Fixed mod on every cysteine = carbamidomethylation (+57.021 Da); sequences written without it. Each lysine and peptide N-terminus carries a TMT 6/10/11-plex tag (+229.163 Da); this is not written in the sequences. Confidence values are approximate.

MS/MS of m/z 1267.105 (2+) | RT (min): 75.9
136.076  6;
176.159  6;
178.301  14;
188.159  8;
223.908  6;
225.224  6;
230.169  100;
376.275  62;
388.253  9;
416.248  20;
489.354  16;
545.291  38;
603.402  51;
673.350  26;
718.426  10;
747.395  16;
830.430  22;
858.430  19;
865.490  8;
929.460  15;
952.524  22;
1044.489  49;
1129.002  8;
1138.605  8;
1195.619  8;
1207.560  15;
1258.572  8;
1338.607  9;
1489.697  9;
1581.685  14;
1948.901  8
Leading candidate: WEQGQADYMGADSFDNIK (secure)
Elemental formula: C106[13C]8H167N25[15N]2O36S; Calculated mass: 2532.1997 Da; Matched intensity: 88%; Neutral mass: 2532.195 Da
Peak annotations:
136.076  6 = imm. Y;
176.159  6 = ?;
178.301  14 = ?;
188.159  8 = ?;
223.908  6 = ?;
225.224  6 = ?;
230.169  100 = tag ion;
376.275  62 = y1;
388.253  9 = a1;
416.248  20 = b1;
489.354  16 = y2;
545.291  38 = b2;
603.402  51 = y3;
673.350  26 = b3;
718.426  10 = y4;
747.395  16 = ?;
830.430  22 = a5;
858.430  19 = b5;
865.490  8 = y5;
929.460  15 = b6;
952.524  22 = y6;
1044.489  49 = b7;
1129.002  8 = ?;
1138.605  8 = y8;
1195.619  8 = y9;
1207.560  15 = b8;
1258.572  8 = precursor-NH3²⁺;
1338.607  9 = b9;
1489.697  9 = y11;
1581.685  14 = b12;
1948.901  8 = ?

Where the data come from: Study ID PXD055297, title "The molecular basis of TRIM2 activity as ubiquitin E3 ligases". Species listed for the study: Homo sapiens and Mus musculus. Digest: trypsin. Fragmentation type: HCD.